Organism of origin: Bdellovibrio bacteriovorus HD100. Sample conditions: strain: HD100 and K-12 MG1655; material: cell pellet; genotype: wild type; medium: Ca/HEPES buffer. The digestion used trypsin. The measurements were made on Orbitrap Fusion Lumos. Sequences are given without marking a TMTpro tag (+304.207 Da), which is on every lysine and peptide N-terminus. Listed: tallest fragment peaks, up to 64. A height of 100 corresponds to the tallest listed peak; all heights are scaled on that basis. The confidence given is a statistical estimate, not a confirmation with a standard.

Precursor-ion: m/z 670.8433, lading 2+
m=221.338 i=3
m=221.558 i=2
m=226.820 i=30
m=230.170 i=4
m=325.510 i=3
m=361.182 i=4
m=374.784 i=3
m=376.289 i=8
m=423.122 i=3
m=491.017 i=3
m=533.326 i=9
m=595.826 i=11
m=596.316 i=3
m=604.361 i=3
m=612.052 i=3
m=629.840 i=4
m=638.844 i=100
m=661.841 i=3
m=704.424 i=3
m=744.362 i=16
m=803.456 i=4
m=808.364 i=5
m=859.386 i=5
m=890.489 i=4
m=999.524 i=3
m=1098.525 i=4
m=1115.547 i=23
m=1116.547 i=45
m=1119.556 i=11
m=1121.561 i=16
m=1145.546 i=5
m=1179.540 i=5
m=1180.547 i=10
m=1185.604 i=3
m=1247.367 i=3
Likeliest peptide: LDAQASM(ox)ER
Estimated probability: 0.90
Modifications: oxidation on M7; Calculated mass: 1339.6727 Da; Matched intensity: 41%; Protein match: Glycerol-3-phosphate dehydrogenase (glpD, Q6MR87); Location: 141-149; Neutral mass: 1339.672 Da; Stretches of unproven order: L1-D2, Q4-A5, M7-R9
Interpreted peaks: 533.33 -> b2 | 604.36 -> b3 | 638.84 -> parent-CH4SO++ | 661.84 -> parent-H2O++ | 744.36 -> y7-CH4SO | 803.46 -> b5 | 808.36 -> y7 | 859.39 -> y8-CH4SO | 890.49 -> b6